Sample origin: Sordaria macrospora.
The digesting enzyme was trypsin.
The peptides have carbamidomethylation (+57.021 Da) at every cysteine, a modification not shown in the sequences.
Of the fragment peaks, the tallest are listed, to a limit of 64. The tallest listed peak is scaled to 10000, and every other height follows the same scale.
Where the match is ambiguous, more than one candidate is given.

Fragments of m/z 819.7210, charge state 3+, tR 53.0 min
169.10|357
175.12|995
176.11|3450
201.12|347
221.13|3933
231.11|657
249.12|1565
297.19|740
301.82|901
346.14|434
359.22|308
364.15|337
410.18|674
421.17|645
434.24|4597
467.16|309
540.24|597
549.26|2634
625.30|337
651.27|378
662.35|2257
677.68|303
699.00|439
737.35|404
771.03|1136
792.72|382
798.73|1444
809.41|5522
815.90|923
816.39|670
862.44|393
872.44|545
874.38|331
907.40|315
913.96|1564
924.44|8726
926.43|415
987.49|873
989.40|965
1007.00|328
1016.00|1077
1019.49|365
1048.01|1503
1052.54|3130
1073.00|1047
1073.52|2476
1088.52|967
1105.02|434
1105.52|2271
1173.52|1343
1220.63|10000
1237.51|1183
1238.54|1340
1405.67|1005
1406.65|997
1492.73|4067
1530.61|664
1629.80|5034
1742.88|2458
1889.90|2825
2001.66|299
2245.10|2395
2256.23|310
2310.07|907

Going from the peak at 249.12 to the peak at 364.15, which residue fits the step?
The gap amounts to 115.03; the matching residue is aspartate (D) at residue mass 115.03.

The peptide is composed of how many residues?
Number of residues: 22.

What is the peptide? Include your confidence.
FTDGFM(+15.99)IHSGQPAKDFIDSATR 0.99

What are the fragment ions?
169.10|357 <internal PA>
175.12|995 <y1+>
176.11|3450 <n/a>
201.12|347 <n/a>
221.13|3933 <a2+>
231.11|657 <b2-H2O+>
249.12|1565 <b2+>
297.19|740 <internal PAK>
301.82|901 <n/a>
346.14|434 <b3-H2O+>
359.22|308 <n/a>
364.15|337 <b3+>
410.18|674 <internal HSGQ>
421.17|645 <b4+>
434.24|4597 <y4+>
467.16|309 <n/a>
540.24|597 <n/a>
549.26|2634 <y5+>
625.30|337 <n/a>
651.27|378 <b6-CH4SO+>
662.35|2257 <y6+>
677.68|303 <n/a>
699.00|439 <n/a>
737.35|404 <n/a>
771.03|1136 <n/a>
792.72|382 <n/a>
798.73|1444 <n/a>
809.41|5522 <y7+>
815.90|923 <n/a>
816.39|670 <n/a>
862.44|393 <n/a>
872.44|545 <n/a>
874.38|331 <n/a>
907.40|315 <n/a>
913.96|1564 <n/a>
924.44|8726 <y8+>
926.43|415 <n/a>
987.49|873 <n/a>
989.40|965 <n/a>
1007.00|328 <n/a>
1016.00|1077 <n/a>
1019.49|365 <n/a>
1048.01|1503 <n/a>
1052.54|3130 <y9+>
1073.00|1047 <n/a>
1073.52|2476 <n/a>
1088.52|967 <n/a>
1105.02|434 <y20++>
1105.52|2271 <n/a>
1173.52|1343 <n/a>
1220.63|10000 <y11+>
1237.51|1183 <n/a>
1238.54|1340 <n/a>
1405.67|1005 <n/a>
1406.65|997 <n/a>
1492.73|4067 <y14+>
1530.61|664 <n/a>
1629.80|5034 <y15+>
1742.88|2458 <y16+>
1889.90|2825 <y17+>
2001.66|299 <n/a>
2245.10|2395 <n/a>
2256.23|310 <n/a>
2310.07|907 <y21+>

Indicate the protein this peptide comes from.
40S ribosomal protein S3 (SMACR_01921, A0A8S8ZF38), residues 155 to 176.

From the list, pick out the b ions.
b2, b3 and b4.

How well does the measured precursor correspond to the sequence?
By calculation the m/z is 819.7216, which means an error of -0.8 ppm.